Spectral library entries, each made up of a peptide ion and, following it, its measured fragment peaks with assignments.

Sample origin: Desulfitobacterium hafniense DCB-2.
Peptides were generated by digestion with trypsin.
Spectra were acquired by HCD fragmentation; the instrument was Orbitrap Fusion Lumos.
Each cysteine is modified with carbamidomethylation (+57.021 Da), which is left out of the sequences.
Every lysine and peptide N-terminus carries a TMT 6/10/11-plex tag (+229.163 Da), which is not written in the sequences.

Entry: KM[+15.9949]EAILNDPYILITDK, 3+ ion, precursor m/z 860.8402
* 663.398	100
* 376.277	82 = y1
* 592.353	82 = y3
* 695.397	69 = b8²⁺
* 705.437	63 = y4
* 818.522	62 = y5
* 230.171	59 = whole tag
* 492.320	36
* 435.778	36
* 261.124	34 = int. PY
* 233.129	33 = int. PY-CO
* 1325.788	28 = b8-CH4SO
* 491.305	28 = y2
* 478.323	28
* 467.777	27 = b4²⁺
* 400.259	27
* 931.606	26 = y6
* 524.320	22 = b5²⁺
* 983.633	22 = b5-CH4SO
* 374.209	22 = int. PYI
* 870.549	22 = b4-CH4SO
* 1191.723	22 = y8
* 432.259	21 = b3²⁺
* 605.885	18
* 548.863	17
* 421.781	17
* 1210.761	17 = b7-CH4SO
* 799.511	15 = b3-CH4SO
* 510.322	15
* 654.886	14
* 637.884	13 = b7²⁺
* 587.431	13 = b1
* 1096.717	11 = b6-CH4SO
* 136.076	11 = Imm-Y
* 280.221	11
* 178.250	10
* 453.781	10
* 1389.786	10 = b8
* 711.924	10
* 580.862	9 = b6²⁺
Estimated confidence: high